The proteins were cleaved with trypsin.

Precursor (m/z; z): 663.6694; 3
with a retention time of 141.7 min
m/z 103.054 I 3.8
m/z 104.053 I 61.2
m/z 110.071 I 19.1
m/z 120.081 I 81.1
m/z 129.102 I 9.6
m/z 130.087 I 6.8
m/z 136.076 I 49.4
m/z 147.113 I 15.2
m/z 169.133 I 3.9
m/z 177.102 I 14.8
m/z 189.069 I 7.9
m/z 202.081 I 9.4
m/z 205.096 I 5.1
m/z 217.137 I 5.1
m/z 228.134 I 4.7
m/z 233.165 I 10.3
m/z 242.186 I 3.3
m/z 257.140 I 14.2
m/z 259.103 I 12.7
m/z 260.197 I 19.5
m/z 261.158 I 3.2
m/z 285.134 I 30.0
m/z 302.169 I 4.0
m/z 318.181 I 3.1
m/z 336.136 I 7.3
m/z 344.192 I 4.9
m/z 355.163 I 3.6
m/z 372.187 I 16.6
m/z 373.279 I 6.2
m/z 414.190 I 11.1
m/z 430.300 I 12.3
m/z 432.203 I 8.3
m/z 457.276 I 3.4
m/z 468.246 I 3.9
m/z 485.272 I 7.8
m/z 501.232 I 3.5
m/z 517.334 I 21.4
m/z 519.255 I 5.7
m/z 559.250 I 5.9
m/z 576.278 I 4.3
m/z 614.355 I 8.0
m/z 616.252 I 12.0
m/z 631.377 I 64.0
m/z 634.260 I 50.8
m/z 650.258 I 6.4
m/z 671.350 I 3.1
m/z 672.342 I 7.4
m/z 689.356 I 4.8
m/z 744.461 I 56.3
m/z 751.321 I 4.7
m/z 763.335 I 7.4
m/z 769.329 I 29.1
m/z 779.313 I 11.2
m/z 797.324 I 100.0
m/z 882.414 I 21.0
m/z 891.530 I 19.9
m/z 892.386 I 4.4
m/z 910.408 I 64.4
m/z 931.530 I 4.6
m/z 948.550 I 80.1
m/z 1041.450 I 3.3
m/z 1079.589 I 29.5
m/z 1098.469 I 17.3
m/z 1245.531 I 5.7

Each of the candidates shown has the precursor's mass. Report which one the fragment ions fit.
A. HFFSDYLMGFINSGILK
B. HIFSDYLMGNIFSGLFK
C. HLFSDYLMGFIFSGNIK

Which one? A, HFFSDYLMGFINSGILK. b and y ions matched: 18 for A, 2 for B and 3 for C.

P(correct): 0.99
Marked peaks:
797.324: b6
120.081: imm(F)
948.550: y9
910.408: b7
631.377: y6
104.053: imm(M)
744.461: y7
634.260: b5
136.076: imm(Y)
285.134: b2
1079.589: y10
769.329: a6
517.334: y5
882.414: a7
891.530: y8
260.197: y2
110.071: imm(H)
1098.469: b9
372.187: int. INSG
147.113: y1
177.102: int. GF-28
257.140: a2
259.103: int. NSG
430.300: y4
616.252: b5-18
779.313: b6-18
414.190: b3-18
233.165: int. FI-28
129.102: y1-18
202.081: int. NS
432.203: b3
614.355: y6-17
189.069: int. MG
336.136: int. MGF
130.087: y1-17
373.279: y3
1245.531: b10
205.096: int. GF
228.134: int. IN
931.530: y9-17
1041.450: b8
242.186: y2-18
261.158: int. FI
318.181: int. GFI